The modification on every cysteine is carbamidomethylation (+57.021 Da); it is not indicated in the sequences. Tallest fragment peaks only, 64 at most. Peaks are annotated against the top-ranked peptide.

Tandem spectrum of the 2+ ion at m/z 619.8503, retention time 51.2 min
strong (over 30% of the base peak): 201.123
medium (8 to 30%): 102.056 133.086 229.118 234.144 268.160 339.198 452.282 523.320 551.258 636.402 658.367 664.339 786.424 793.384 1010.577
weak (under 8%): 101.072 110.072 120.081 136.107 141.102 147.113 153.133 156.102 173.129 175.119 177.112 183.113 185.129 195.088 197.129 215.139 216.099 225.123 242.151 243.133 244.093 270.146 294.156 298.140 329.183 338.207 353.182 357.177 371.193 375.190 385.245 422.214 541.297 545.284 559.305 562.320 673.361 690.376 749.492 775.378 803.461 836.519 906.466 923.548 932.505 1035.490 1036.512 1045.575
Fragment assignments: 153.133 is y1 +K(+6.02) | 268.160 is y2 +D | 339.198 is y3 +A | 452.282 is y4 +L | 523.320 is y5 +A | 636.402 is y6 +I | 749.492 is y7 +L | 836.519 is y8 +S | 923.548 is y9 +S | 1010.577 is y10 +S | 229.118 is b2 +DI | 136.107 is y1-NH3 | 298.140 is b3-H2O | 201.123 is a2 | 185.129 is internal-IA | 371.193 is internal-ALAD | 375.190 is internal-ISSS | 385.245 is internal-SLIA
Leading candidate: DISSSLIALADK(+6.02) (secure, 99%)
PTMs: a heavy SILAC label on K12
Elemental formula: C47[13C]6H93N13O20
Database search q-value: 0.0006
Protein: Metastasis-associated protein MTA1 (Mta1, Q8K4B0)
Residues: 50-61
Organism: Mus musculus
Observed mass: 1237.686 Da
Residues whose order the peaks leave open: D1-I2

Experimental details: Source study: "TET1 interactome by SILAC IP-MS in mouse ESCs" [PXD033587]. The sample was taken from Mus musculus. The study asks whether TET1 has catalytic activity-independent functions at bivalent genes in mouse embryonic stem cells by mapping its protein interactome. FLAG-tagged TET1 immunoprecipitates were compared with empty-vector immunoprecipitates by SILAC, in two label-swapped biological replicates. Sample conditions: material: embryonic stem cells; silac mix: Tet1 FLAG IP (light) vs empty vector IP (heavy). Proteins were proteolysed with trypsin. Instrument = LTQ Orbitrap Velos; fragmentation = HCD.